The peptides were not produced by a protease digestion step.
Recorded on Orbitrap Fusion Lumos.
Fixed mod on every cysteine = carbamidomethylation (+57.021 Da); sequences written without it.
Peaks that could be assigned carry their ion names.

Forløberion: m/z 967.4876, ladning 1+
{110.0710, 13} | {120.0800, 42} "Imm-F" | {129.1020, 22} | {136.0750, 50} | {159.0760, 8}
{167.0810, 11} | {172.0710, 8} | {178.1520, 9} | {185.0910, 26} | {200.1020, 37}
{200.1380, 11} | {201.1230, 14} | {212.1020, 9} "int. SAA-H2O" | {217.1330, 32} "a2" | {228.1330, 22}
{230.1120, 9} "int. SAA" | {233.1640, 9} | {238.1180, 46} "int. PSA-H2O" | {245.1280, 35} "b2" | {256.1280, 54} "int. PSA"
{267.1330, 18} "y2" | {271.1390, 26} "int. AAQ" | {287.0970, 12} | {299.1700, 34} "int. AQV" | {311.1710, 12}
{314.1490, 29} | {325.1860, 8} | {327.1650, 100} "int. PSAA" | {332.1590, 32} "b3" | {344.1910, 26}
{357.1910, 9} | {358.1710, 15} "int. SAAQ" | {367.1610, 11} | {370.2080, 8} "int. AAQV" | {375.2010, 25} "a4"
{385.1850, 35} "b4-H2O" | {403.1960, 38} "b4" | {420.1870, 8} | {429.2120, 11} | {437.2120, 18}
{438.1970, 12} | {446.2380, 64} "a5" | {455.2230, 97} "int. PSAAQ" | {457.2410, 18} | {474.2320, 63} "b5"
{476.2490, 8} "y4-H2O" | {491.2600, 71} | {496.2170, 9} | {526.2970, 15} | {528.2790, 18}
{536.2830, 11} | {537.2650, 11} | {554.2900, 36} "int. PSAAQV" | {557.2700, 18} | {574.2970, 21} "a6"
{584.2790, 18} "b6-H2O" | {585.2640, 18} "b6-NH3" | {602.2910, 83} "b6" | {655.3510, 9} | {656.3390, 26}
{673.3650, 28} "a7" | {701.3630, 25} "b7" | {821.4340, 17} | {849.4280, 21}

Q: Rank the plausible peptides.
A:
1) FPSAAQVTF	firm, 99%

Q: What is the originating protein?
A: Metalloreductase STEAP3 (STEAP3, Q658P3, Homo sapiens), residues 68 to 76.

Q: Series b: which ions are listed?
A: b2, b3, b4, b5, b6 and b7.

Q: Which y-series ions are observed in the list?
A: y2.

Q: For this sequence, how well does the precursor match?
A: Using the theoretical m/z of 967.4884, one obtains an error of -0.8 ppm.